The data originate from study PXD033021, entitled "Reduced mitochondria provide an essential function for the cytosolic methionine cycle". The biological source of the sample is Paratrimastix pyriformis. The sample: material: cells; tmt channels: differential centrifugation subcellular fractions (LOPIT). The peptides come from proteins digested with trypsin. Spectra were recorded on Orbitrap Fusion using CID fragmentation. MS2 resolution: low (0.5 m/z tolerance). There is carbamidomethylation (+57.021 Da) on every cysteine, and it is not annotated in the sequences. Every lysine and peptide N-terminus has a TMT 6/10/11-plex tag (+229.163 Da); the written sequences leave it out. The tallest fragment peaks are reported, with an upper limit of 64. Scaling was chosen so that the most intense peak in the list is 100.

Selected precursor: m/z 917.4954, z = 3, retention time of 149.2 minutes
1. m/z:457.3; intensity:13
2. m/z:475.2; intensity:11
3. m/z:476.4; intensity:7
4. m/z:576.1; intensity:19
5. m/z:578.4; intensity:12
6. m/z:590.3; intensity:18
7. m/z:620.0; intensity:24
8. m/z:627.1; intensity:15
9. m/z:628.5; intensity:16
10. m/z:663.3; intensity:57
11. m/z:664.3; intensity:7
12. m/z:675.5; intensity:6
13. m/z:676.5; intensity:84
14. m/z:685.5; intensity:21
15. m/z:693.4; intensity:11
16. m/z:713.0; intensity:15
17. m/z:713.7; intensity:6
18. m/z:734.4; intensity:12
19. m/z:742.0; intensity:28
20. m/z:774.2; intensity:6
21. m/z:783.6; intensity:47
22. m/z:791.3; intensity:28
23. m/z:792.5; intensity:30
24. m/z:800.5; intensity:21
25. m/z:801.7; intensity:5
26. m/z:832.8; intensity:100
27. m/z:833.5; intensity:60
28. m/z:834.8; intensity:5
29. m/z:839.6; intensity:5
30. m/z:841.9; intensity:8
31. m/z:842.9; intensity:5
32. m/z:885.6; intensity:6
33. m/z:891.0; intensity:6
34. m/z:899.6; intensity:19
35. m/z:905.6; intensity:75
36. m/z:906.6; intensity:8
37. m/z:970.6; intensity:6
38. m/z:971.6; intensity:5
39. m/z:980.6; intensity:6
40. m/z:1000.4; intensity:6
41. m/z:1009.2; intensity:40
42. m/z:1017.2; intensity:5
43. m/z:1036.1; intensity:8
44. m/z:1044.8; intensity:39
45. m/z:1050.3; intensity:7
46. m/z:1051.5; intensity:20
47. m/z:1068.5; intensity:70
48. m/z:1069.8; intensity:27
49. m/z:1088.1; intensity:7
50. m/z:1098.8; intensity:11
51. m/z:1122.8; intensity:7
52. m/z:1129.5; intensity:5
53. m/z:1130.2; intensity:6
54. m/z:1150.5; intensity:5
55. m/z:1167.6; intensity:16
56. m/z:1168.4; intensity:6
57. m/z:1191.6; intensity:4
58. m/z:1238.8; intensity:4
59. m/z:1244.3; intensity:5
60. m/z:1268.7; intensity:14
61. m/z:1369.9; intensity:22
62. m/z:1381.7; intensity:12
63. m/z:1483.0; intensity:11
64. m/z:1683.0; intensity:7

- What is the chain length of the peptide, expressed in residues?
  24 residues.

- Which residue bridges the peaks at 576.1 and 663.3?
  The interval measures 87.2 and matches serine (S), residue mass 87.0.

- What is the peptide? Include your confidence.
  FVNPLLGQGTILTVYNGASTNDAR
Assignment confidence: very high

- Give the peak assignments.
  457.3: y4-H2O or b6^2
475.2: y4
576.1: y5
578.4: b9^2
590.3: b3
663.3: y6
664.3: y6 iso1
685.5: b11^2
734.4: y7
742.0: b12^2
783.6: b13-H2O^2 or b5-NH3
791.3: y8
792.5: b13^2
800.5: b5
801.7: b5 iso1
832.8: b14-H2O^2
841.9: b14^2
885.6: a6
891.0: y17^2
905.6: y9
906.6: y9 iso1
970.6: b7
980.6: b16^2
1009.2: b17^2
1044.8: b18^2
1050.3: y10-H2O
1051.5: y10-NH3
1068.5: y10
1088.1: b19^2
1098.8: b8
1150.5: y11-NH3
1167.6: y11
1168.4: y11 iso1
1238.8: b10-H2O
1244.3: b22-H2O^2
1268.7: y12
1369.9: b11
1381.7: y13
1483.0: b12
1683.0: b14

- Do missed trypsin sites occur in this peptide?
  No missed sites.

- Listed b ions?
  b3, b5, b7, b8, b9, b11, b12, b13, b14, b16, b17, b18 and b19.

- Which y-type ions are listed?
  y4, y5, y6, y7, y8, y9, y10, y11, y12, y13 and y17.

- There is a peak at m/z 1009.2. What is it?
  m/z 1009.2 = b17^2; the first 17 residues (FVNPLLGQGTILTVYNG), charge 2+.